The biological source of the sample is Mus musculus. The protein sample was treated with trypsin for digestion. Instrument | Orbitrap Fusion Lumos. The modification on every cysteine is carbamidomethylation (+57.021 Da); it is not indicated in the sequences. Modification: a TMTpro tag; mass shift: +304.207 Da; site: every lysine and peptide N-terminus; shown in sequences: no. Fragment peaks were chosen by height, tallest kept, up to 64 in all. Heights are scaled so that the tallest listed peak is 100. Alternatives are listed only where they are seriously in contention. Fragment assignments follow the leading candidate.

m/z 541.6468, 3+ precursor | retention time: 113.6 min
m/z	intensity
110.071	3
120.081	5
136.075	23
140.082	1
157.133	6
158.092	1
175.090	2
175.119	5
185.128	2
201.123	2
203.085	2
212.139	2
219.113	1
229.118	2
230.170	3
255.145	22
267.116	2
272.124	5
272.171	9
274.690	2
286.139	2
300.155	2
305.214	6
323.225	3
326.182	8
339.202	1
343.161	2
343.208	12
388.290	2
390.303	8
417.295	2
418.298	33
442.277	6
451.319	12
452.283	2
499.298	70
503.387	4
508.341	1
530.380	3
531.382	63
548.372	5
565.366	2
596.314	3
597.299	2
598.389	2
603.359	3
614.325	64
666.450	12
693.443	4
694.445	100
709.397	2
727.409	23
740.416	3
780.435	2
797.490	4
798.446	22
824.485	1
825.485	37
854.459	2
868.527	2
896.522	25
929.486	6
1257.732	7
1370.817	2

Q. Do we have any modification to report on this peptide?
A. None.

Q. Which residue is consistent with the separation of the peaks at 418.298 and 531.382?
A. Gap 113.084: leucine or isoleucine (L/I), residue mass 113.084.

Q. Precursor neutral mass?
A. 1621.919 Da, calculated as (m/z − 1.00728) × 3.

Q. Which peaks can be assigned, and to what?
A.
mz,ion
175.119,y1 +R
272.171,y2 +P
343.208,y3 +A
442.277,y4 +V
499.298,y5 +G
614.325,y6 +D
727.409,y7 +I
798.446,y8 +A
929.486,y9 +M
418.298,b1 +L
531.382,b2 +L
694.445,b3 +Y
825.485,b4 +M
896.522,b5 +A
158.092,y1-NH3
255.145,y2-NH3
326.182,y3-NH3
596.314,y6-H2O
597.299,y6-NH3
709.397,y7-H2O
780.435,y8-H2O
390.303,a1
503.387,a2
666.450,a3
797.490,a4
868.527,a5
157.133,int. AI-CO
175.090,int. MA-CO
185.128,int. AI
201.123,int. ID-CO
203.085,int. MA
229.118,int. ID
272.124,int. DGV
286.139,int. IDG
300.155,int. AID
343.161,int. DGVA
136.075,imm Y
305.214,tag ion

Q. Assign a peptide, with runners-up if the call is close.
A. LLYMAIDGVAPR
Match confidence: 99%

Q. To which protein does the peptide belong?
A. 5'-3' exoribonuclease 2 (Xrn2, Q9DBR1), residues 97 to 108.